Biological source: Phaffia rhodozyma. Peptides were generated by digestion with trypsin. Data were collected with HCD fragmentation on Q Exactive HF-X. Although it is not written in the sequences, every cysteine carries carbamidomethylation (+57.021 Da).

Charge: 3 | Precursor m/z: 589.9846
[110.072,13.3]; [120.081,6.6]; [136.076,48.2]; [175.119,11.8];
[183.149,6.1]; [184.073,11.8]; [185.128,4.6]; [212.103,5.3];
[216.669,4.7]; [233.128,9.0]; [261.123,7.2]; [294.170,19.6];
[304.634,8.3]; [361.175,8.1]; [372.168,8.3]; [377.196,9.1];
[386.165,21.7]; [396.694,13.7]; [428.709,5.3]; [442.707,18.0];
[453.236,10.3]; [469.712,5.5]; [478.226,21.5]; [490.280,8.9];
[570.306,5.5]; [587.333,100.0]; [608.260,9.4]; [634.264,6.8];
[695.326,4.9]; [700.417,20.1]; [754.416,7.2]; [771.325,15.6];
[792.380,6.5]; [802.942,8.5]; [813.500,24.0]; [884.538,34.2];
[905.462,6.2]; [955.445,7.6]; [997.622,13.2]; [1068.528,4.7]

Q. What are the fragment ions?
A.
mz,ion
175.119,y1 +R
377.196,y3 +AM
490.280,y4 +L
587.333,y5 +P
294.170,y5++
700.417,y6 +L
813.500,y7 +L
884.538,y8 +A
997.622,y9 +L
754.416,y14++
802.942,y15++ +P
261.123,b2 +YP
634.264,b6
771.325,b7 +H
386.165,b7++
442.707,b8++ +L
955.445,b9 +A
478.226,b9++
1068.528,b10 +L
570.306,y5-NH3
469.712,b9-NH3++
233.128,a2
185.128,LA internal
212.103,PN internal
608.260,PNGMAH internal
110.072,immonium H
136.076,immonium Y

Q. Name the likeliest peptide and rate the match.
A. YPNGMAHLALLPLAMR (99%)